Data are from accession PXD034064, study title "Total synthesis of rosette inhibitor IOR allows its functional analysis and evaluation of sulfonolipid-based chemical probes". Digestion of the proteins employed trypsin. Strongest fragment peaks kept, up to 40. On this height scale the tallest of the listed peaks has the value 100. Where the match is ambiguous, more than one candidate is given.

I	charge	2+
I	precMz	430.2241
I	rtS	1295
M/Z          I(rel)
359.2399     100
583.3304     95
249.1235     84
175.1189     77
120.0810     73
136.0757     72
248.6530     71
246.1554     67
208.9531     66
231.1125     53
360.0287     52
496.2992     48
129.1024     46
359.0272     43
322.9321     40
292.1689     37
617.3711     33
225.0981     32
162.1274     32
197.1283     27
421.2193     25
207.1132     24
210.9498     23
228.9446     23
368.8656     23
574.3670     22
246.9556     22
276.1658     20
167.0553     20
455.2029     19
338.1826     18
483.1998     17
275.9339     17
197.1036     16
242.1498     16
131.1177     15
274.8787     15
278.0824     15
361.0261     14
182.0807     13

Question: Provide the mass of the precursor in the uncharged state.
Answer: 858.434 Da, which is the difference m/z − 1.00728 multiplied by 2.

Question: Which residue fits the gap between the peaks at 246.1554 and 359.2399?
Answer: The step is 113.0845; leucine or isoleucine (L/I) has residue mass 113.0841 and matches it.

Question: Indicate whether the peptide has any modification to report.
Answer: Modifications to report: none.

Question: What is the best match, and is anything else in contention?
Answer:
1) EFSHLAR - 99%

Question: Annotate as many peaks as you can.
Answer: y3+ 359.2399; y5+ 583.3304; a2+ 249.1235; y1+ 175.1189; Imm-F 120.0810; y4++ 248.6530; y2+ 246.1554; y4+ 496.2992; y5++ 292.1689; int. SH 225.0981; precursor-H2O++ 421.2193; int. SHL 338.1826; b4-H2O+ 483.1998; int. SH-CO 197.1036